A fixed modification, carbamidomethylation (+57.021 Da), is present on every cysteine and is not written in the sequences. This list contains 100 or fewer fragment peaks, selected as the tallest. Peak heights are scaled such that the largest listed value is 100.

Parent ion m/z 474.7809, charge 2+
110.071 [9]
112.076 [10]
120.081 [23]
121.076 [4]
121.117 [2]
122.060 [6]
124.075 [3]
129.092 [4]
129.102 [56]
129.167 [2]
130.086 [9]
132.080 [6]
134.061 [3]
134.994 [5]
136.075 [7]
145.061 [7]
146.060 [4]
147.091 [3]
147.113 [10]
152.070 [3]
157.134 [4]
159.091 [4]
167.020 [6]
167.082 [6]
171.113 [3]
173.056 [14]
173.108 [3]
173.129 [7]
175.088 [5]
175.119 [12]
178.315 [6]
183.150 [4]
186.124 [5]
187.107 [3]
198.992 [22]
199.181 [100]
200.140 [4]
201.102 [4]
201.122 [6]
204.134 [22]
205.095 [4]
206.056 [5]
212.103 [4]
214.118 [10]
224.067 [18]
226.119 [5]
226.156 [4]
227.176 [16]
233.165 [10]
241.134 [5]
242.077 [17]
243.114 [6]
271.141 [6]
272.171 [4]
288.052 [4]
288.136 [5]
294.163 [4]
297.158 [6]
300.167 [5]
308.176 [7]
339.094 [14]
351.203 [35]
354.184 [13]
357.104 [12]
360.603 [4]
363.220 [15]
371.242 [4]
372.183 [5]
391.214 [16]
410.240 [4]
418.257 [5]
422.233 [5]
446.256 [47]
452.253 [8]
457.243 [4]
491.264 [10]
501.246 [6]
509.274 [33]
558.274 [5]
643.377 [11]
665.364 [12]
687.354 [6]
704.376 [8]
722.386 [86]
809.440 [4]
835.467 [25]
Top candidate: LLGK[+27.9949]GTFGK - 90%
Modified residues: formylation on K4
Monoisotopic mass: 947.5440 Da
Matched intensity: 50%
Cleavages seen: 8 of 8
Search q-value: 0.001
Observed mass: 947.547 Da
Order not shown by the fragments: none
Assigned peaks:
147.113: y1
204.134: y2
351.203: y3
452.253: y4
509.274: y5
665.364: y6
722.386: y7
835.467: y8
227.176: b2
129.102: y1-H2O
130.086: y1-NH3
186.124: y2-H2O
187.107: y2-NH3
491.264: y5-H2O
704.376: y7-H2O
199.181: a2
171.113: internal-LG
205.095: internal-FG
214.118: internal-GK[+27.9949]
271.141: internal-GK[+27.9949]G
120.081: imm F

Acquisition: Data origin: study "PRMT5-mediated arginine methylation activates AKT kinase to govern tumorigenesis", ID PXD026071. Biological source: Homo sapiens. Digestion: trypsin. Instrument: Orbitrap Fusion Lumos; fragmentation: HCD.